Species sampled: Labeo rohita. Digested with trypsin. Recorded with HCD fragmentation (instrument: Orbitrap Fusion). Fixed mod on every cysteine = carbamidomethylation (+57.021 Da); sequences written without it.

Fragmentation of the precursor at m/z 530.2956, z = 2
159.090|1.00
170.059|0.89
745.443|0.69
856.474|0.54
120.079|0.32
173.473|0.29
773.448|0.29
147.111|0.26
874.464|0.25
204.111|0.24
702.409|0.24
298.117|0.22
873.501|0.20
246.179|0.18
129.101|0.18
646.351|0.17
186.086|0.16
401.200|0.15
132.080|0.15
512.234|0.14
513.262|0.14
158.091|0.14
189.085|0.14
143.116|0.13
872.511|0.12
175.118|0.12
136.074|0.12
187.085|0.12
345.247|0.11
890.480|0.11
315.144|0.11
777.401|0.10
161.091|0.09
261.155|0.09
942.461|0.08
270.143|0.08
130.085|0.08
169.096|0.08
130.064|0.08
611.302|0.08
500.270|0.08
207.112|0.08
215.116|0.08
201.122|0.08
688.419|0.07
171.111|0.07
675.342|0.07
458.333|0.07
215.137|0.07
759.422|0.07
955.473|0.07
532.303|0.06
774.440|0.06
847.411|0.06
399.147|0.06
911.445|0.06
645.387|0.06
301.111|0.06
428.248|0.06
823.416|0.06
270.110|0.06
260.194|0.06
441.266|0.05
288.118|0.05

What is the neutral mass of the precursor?
1058.577 Da = 2 × (m/z − 1.00728).

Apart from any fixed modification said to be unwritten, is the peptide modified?
No modifications to list.

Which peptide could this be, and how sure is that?
WQGTEIVVK (very strong)

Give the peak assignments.
y1-H2O at 129.101, y1-NH3 at 130.085, y1 at 147.111, imm(W) at 159.090, y2 at 246.179, internal GTE at 288.118, b2-NH3 at 298.117, b2 at 315.144, y3 at 345.247, internal GTEI at 401.200, y8-H2O^2 at 428.248, internal EIVV at 441.266, y4 at 458.333, y6 at 688.419, y7 at 745.443, y8-NH3 at 856.474, y8 at 873.501

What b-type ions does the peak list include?
b2.

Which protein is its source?
Scaffold protein ILK (ROHU_020285, A0A498NCG3), residues 275 to 283; the same sequence is also encoded elsewhere (other genes: 2).

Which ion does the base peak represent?
The peak at m/z 159.090 is the ion imm(W), which here means the immonium ion of tryptophan.